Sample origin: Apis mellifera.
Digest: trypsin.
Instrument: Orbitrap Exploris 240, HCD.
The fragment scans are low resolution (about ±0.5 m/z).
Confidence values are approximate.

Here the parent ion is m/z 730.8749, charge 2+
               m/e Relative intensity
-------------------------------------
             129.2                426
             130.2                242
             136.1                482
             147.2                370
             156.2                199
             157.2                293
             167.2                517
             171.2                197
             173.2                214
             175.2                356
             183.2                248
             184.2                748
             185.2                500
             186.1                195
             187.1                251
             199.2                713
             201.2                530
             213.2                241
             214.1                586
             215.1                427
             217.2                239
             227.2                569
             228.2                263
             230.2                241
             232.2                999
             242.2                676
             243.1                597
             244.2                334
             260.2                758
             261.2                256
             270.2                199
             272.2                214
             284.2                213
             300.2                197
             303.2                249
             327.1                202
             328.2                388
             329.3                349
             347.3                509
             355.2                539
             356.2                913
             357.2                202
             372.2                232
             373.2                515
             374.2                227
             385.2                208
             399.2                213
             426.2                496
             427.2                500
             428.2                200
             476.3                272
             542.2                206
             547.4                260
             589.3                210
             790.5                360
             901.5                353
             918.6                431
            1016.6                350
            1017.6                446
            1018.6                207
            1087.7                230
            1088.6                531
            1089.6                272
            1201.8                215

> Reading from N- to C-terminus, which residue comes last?
K, lysine.

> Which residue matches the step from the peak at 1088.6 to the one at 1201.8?
They sit 113.2 apart, and that matches leucine or isoleucine (L/I) (residue mass 113.1).

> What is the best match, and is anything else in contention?
QMIAVQNEAESLK
ID confidence: 0.99

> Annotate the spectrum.
- 129.2: y(1)-18
- 147.2: y(1)
- 232.2: a(2)
- 242.2: b(2)-18 or y(2)-18
- 260.2: b(2) or y(2)
- 347.3: y(3)
- 355.2: b(3)-18
- 356.2: b(3)-17
- 357.2: b(3)-17 iso1
- 373.2: b(3)
- 426.2: b(4)-18
- 427.2: b(4)-17
- 428.2: b(4)-17 iso1
- 476.3: y(4)
- 547.4: y(5)
- 790.5: y(7)
- 918.6: y(8)
- 1017.6: y(9)
- 1018.6: y(9) iso1
- 1088.6: y(10)
- 1089.6: y(10) iso1
- 1201.8: y(11)

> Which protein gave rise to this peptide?
Nucleoprotein TPR (LOC412508, A0A7M7GU02), residues 1554 to 1566.

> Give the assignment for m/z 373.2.
Ion b(3) is the peak at m/z 373.2: the first 3 residues (QMI), charge 1+.

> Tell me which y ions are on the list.
y1, y3, y4, y5, y7, y8, y9, y10 and y11.

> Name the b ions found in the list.
b3.